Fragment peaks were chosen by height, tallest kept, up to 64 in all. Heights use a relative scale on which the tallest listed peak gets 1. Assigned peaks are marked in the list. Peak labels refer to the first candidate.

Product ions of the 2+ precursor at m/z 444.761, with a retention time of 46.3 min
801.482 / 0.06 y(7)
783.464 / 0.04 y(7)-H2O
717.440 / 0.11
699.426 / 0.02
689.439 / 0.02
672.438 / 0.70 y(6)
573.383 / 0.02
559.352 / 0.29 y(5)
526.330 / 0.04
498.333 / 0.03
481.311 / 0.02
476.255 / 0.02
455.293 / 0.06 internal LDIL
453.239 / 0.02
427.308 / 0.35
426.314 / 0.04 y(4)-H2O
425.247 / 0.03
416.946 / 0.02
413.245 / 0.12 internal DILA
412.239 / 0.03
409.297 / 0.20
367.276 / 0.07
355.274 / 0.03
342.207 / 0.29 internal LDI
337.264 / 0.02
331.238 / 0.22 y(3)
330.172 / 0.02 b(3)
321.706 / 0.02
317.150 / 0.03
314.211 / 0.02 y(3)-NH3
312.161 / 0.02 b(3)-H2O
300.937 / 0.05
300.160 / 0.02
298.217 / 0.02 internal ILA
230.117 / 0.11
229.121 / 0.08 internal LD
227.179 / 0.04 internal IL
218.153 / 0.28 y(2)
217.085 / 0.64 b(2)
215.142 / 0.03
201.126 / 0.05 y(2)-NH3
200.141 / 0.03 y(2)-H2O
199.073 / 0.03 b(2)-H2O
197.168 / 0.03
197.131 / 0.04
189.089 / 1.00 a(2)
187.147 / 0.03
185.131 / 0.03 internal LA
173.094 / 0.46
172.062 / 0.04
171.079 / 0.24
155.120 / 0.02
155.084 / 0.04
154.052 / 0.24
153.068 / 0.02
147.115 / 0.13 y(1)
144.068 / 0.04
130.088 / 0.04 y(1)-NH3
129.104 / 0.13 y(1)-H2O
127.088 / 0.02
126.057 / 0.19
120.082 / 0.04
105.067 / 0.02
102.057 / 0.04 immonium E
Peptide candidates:
  SELDILAK (99%)
Monoisotopic mass: 887.4964 Da; Matched intensity: 62%; Backbone bonds with an ion: 6 of 7; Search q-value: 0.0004; Observed mass: 887.507 Da

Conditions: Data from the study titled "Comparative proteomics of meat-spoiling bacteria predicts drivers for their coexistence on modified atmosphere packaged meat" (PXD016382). Sample conditions: material: bacterial cells; medium: meat simulation medium; time: exponential growth phase. The protease used was trypsin. The spectra come from Q Exactive HF-X, and fragmentation was by HCD.